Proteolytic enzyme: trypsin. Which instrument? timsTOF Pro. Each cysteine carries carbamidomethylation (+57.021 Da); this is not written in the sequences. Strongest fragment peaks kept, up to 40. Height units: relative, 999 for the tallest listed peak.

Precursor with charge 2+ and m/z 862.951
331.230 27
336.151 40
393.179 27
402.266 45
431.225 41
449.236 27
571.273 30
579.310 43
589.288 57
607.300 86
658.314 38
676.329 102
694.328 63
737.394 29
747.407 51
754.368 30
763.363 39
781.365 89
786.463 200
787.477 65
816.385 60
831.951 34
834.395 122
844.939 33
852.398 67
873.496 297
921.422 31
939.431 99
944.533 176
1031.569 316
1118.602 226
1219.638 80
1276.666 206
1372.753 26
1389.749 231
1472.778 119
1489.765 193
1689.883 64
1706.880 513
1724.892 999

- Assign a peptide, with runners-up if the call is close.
  AYTLGTSSASPSTVALAK
Posterior probability: 0.99

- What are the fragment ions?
  331.230: y3
402.266: y4
786.463: y8
873.496: y9
944.533: y10
1031.569: y11
1118.602: y12
1219.638: y13
1276.666: y14
1389.749: y15
336.151: b3
449.236: b4
607.300: b6
694.328: b7
781.365: b8
852.398: b9
939.431: b10
1472.778: y16-H2O
737.394: y16-NH3 2+
431.225: b4-H2O
589.288: b6-H2O
676.329: b7-H2O
763.363: b8-H2O
834.395: b9-H2O
921.422: b10-H2O
579.310: a6
1724.892: parent

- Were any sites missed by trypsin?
  None were missed.

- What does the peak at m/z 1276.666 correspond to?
  That's y14 at m/z 1276.666, in other words the last 14 residues (GTSSASPSTVALAK), charge 1+.

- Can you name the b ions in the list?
  b3, b4, b6, b7, b8, b9 and b10.